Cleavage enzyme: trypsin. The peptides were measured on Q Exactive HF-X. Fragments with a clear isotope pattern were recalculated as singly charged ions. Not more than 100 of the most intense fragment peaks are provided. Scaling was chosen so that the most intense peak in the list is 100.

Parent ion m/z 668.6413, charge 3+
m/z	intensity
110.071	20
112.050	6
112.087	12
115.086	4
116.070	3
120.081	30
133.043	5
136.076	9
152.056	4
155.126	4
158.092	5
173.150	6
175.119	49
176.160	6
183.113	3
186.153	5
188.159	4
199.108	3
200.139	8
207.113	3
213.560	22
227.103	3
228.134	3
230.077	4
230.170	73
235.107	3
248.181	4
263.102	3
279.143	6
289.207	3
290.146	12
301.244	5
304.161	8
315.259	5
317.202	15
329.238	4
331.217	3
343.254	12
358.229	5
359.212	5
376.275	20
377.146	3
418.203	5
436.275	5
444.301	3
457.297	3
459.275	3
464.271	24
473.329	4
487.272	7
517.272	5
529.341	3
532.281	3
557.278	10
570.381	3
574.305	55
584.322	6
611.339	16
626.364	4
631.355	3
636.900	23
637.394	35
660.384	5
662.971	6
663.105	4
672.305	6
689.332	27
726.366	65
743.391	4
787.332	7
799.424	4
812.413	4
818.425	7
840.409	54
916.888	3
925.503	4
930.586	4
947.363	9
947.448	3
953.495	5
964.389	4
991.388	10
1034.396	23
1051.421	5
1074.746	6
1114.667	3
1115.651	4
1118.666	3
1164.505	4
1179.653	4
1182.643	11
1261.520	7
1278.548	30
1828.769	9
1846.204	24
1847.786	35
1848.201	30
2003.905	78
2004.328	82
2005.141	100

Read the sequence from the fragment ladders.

The neutral mass of the precursor (m/z 668.6413, 3+) is 2002.902 Da.

y ladder, read from the C-terminal end, beginning with water plus a proton (19.018):
y1 175.119: +156.101 = R
y2 304.161: +129.042 = E
y4 574.305: +270.144 = a gap consistent with N + R
y5 689.332: +115.027 = D
y7 964.389: +275.057 = a gap consistent with C(+57.02) + D
y8 1051.421: +87.032 = S
y9 1164.505: +113.084 = L/I
y10 1278.548: +114.043 = N
From the end of the y ladder to the whole peptide (MH+): 725.36 = an unresolved gap

b ions read from the N-terminal end; the starting point is a proton (1.007):
b1 317.202: +316.195 = S with the terminal +229.16
b2 464.271: +147.069 = F
b3 611.339: +147.068 = F
b4 726.366: +115.027 = D
b5 840.409: +114.043 = N
b6 953.495: +113.086 = L/I

That gives [TMT6plex]-SFFDNLS[275.057 Da]D[270.144 Da]ER; these steps do not settle the rest. Each L may be isoleucine.

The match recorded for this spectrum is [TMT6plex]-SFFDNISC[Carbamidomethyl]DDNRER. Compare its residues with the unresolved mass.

C[Carbamidomethyl]D weighs 275.058, for the gap of 275.057.
NR weighs 270.144, for the gap of 270.144.
Peptide mass: 2002.901 Da (calculated).

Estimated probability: 0.99
Explained peaks:
2003.905  precursor
230.170  intact tag
726.366  b4
574.305  y4
840.409  b5
175.119  y1
1278.548  y10
120.081  Imm-F
689.332  y5
464.271  b2
1034.396  y8-NH3
611.339  b3
317.202  b1
112.087  Imm-R-NH3
557.278  y4-NH3
947.363  y7-NH3
304.161  y2
787.332  y6-NH3
1261.520  y10-NH3
662.971  precursor-NH3 3+
672.305  y5-NH3
279.143  y4-NH3 2+
158.092  y1-NH3
1051.421  y8
133.043  Imm-C(cam)
953.495  b6
436.275  a2
964.389  y7
812.413  a5
925.503  a6
1164.505  y9
289.207  a1
377.146  internal FDN